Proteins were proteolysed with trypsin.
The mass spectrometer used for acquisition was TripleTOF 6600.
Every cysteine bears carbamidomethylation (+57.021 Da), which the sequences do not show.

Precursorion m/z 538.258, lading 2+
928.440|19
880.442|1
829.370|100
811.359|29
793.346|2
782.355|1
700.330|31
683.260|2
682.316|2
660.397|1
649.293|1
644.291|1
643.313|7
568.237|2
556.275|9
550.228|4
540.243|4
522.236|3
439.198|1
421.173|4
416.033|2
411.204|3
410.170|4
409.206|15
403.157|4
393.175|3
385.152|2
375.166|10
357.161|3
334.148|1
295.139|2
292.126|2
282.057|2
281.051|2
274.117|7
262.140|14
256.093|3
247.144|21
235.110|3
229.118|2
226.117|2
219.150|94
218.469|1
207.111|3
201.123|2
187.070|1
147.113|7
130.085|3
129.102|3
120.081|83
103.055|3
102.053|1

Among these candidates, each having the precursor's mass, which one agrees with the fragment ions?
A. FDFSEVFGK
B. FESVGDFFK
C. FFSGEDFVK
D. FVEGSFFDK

(D)

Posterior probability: 0.99
Annotated peaks: F immonium = 120.081, y1-H2O+ = 129.102, y1-NH3+ = 130.085, y1+ = 147.113, internal EG = 187.070, internal VE-CO = 201.123, internal SF-CO = 207.111, a2+ = 219.150, internal VE = 229.118, internal SF = 235.110, b2+ = 247.144, y2+ = 262.140, y3+ = 409.206, internal FFD = 410.170, internal EGSF = 421.173, internal GSFF = 439.198, y4+ = 556.275, y5+ = 643.313, b6-H2O+ = 649.293, y6-H2O+ = 682.316, y6+ = 700.330, y7-H2O+ = 811.359, y7+ = 829.370, y8+ = 928.440